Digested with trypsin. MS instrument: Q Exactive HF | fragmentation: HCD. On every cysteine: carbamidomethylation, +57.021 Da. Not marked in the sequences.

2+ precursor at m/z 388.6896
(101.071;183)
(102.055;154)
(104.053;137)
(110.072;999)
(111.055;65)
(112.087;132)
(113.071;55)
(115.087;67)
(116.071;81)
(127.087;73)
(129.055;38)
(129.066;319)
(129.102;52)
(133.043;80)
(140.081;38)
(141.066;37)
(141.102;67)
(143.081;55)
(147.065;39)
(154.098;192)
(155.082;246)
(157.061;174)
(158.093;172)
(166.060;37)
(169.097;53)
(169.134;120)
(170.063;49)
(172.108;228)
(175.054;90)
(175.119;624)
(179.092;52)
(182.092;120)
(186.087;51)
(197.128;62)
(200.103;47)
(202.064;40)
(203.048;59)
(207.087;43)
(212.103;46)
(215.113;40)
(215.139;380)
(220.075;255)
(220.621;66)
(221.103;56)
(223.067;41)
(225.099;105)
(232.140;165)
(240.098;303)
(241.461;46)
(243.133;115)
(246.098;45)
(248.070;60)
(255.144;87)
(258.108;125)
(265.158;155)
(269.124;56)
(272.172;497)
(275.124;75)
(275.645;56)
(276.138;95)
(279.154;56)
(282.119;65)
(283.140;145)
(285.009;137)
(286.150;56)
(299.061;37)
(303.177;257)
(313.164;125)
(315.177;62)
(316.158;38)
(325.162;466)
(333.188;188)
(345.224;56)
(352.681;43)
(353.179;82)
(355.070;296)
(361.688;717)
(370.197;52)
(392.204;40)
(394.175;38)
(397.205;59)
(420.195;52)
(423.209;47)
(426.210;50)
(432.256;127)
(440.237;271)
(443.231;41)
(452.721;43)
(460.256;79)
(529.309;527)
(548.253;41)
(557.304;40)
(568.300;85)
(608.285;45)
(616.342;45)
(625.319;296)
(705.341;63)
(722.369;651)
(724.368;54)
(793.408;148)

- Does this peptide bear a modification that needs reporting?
  No modification to report.

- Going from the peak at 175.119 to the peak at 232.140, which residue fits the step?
  They sit 57.021 apart, and that matches glycine (G) (residue mass 57.021).

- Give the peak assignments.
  {"175.119": "y1+ +R", "232.140": "y2+ +G", "333.188": "y3+ +T", "432.256": "y4+ +V", "529.309": "y5+ +P", "265.158": "y5++", "616.342": "y6+ +S", "248.070": "b2+ +CS", "158.093": "y1-NH3+", "215.113": "y2-NH3+", "315.177": "y3-H2O+", "316.158": "y3-NH3+", "133.043": "a1+", "220.075": "a2+", "112.087": "R-NH3 immonium"}

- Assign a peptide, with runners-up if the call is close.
  - CSPVTGR | firm

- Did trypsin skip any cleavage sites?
  None.